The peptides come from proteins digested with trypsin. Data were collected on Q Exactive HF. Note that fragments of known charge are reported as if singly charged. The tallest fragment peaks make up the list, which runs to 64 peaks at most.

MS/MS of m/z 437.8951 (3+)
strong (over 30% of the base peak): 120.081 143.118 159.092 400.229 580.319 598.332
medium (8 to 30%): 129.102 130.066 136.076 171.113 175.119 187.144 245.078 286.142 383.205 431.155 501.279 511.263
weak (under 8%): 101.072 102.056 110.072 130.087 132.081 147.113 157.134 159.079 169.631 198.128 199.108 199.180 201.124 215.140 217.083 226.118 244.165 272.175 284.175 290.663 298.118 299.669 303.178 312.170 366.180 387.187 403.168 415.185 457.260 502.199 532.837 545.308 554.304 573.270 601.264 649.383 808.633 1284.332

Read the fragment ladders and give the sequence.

The precursor at m/z 437.8951, charge 3+, has a neutral mass of 1310.663 Da.

From the C-terminus, the y series, with water plus one proton (19.018) as its origin:
y1 175.119: +156.101 = R
y2 303.178: +128.059 = Q
y3 400.229: +97.051 = P
y4 501.279: +101.050 = T
y5 598.332: +97.053 = P
From the last y ion to the whole peptide (MH+): 713.34 = a gap, not read here

The b-ion series, read from the N-terminus, with a start of 1.007 (one proton):
b2 171.113: +170.106 = perhaps A + V, or G + L/I (order unknown)
b3 286.142: +115.029 = D
b4 415.185: +129.043 = E
b5 601.264: +186.079 = W

Between the cleavages of b 601.264 and y 598.332, by the precursor mass: 113.08 = L/I

So far the sequence reads [gap 170.106]DEWLPTPQR, with masses in place of the unread parts. L = Leu or Ile.

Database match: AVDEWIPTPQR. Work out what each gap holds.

The gap of 170.106 is AV, calculated 170.106.
The peptide's calculated mass is 1310.662 Da.

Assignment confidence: near certain
Ion assignments: 101.072 is imm Q, 102.056 is imm E, 143.118 is a2+, 159.092 is imm W, 171.113 is b2+, 175.119 is y1+, 199.108 is int(PT), 217.083 is int(DE-CO), 226.118 is int(PQ), 245.078 is int(DE), 286.142 is b3+, 290.663 is y5-H2O++, 299.669 is y5++, 303.178 is y2+, 383.205 is y3-NH3+, 387.187 is a4+, 400.229 is y3+, 415.185 is b4+, 431.155 is int(DEW), 501.279 is y4+, 573.270 is a5+, 580.319 is y5-H2O+, 598.332 is y5+, 601.264 is b5+